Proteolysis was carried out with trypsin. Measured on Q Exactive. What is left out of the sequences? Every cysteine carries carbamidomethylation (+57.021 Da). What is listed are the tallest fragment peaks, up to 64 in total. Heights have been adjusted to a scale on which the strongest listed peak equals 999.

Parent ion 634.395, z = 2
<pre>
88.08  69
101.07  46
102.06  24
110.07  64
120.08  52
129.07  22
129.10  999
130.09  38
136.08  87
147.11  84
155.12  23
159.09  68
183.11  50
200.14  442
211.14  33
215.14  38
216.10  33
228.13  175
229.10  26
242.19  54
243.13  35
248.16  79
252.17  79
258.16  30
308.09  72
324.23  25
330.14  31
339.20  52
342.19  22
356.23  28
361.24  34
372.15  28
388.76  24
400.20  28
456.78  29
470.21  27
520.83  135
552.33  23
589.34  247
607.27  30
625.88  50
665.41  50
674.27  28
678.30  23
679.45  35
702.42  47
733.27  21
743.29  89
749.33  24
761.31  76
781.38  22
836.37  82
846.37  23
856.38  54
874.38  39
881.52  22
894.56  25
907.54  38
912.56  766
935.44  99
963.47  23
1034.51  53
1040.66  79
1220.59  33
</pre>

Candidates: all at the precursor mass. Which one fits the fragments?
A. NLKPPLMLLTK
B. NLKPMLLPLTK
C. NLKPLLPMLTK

It is C, NLKPLLPMLTK. Compare the matched b and y ions: 10 for A, 10 for B and 14 for C.

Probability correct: 0.99
Annotated peaks: 129.10 y1-H2O | 130.09 y1-NH3 | 147.11 y1 | 200.14 a2 | 211.14 PL internal | 215.14 LT internal | 228.13 b2 | 229.10 PM internal | 242.19 LK internal | 248.16 y2 | 324.23 PLL internal | 339.20 b3-NH3 | 342.19 LPM internal | 356.23 b3 | 361.24 y3 | 388.76 b7(2+) | 456.78 y8(2+) | 520.83 y9(2+) | 589.34 y5 | 625.88 precursor-NH3(2+) | 665.41 PLLPML internal | 679.45 b6 | 702.42 y6 | 907.54 b8 | 912.56 y8 | 1040.66 y9